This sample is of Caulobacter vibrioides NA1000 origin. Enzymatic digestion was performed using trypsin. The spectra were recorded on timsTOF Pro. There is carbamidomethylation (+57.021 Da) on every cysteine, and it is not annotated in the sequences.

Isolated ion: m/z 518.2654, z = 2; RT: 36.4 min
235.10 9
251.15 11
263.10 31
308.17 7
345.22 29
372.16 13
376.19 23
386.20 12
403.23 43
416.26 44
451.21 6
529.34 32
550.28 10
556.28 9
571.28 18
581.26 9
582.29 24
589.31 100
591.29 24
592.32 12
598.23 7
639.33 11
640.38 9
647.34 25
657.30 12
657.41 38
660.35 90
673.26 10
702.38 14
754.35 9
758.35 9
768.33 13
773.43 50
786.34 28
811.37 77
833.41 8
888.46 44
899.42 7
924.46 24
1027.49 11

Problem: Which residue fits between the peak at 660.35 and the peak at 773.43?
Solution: Gap 113.08: leucine or isoleucine (L/I), residue mass 113.08.

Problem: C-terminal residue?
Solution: That is lysine (K).

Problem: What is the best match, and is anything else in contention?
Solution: FDLAWGQAK (99%)

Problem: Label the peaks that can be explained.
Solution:
  235.10 a(2)
  263.10 b(2)
  372.16 int. WGQ
  376.19 b(3)
  386.20 y(4)-NH3
  403.23 y(4)
  589.31 y(5)
  660.35 y(6)
  773.43 y(7)
  888.46 y(8)

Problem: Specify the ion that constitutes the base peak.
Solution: That's y(5) at m/z 589.31, in other words the last 5 residues (WGQAK), charge 1+.

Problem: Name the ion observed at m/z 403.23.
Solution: The ion y(4) accounts for m/z 403.23: the last 4 residues (GQAK), charge 1+.

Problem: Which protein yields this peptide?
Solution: Methyltransferase (CCNA_01246, A0A0H3C7H4), residues 85 to 93.

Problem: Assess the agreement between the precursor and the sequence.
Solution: The m/z calculates to 518.2665, so the error is -2.2 ppm.